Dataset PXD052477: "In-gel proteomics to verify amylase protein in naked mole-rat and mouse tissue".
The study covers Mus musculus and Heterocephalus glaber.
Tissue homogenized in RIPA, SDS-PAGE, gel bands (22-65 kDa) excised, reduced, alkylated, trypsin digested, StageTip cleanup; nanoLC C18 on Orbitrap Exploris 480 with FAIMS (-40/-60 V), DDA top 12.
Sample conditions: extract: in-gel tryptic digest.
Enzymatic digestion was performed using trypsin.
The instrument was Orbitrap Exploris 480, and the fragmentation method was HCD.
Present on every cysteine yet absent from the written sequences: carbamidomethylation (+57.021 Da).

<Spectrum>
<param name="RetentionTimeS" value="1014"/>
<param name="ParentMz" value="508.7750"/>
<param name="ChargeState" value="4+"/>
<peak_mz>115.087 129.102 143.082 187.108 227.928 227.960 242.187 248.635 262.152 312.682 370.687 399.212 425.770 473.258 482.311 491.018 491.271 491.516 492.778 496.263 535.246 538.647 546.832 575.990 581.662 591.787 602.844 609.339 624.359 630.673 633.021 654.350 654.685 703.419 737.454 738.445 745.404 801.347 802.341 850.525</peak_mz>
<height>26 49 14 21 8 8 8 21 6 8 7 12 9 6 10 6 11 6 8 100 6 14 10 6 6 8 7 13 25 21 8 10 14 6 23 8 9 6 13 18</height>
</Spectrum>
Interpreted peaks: y(2) +SR = 262.15 | y(3) +H = 399.21 | y(4) +P = 496.26 | y(4) 2+ = 248.64 | y(5) +K = 624.36 | y(5) 2+ = 312.68 | y(7) +LL = 850.53 | y(7) 2+ = 425.77 | y(8) 2+ +I = 482.31 | y(9) 2+ +E = 546.83 | y(12) 2+ +GKQ = 703.42 | y(14) 3+ +HA = 538.65 | y(15) 3+ +E = 581.66 | y(16) 3+ +M(+15.99) = 630.67 | y(16) 4+ = 473.26 | y(17) 3+ +A = 654.35 | y(17) 4+ = 491.02 | b(2) +AA = 143.08 | b(10) 2+ = 535.25 | b(11) 2+ +I = 591.79 | a(2) = 115.09 | precursor-CH4SO 4+ = 492.78 | internal-LK = 242.19 | y(17) 4+ isotope = 491.27 | y(17) 3+ isotope = 654.69
Proposed sequence: AAM(+15.99)EHAGKQEILLKPHSR (prob. 0.99)
Modified residues: oxidation on M3 | Elemental formula: C87H146N28O26S | Calculated monoisotopic mass: 2031.0684 Da | Bonds covered: 12 of 17 | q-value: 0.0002 | Protein match: Glycerate kinase (GLYCTK, G5AXM5) | Species: Heterocephalus glaber | Measured neutral mass: 2031.071 Da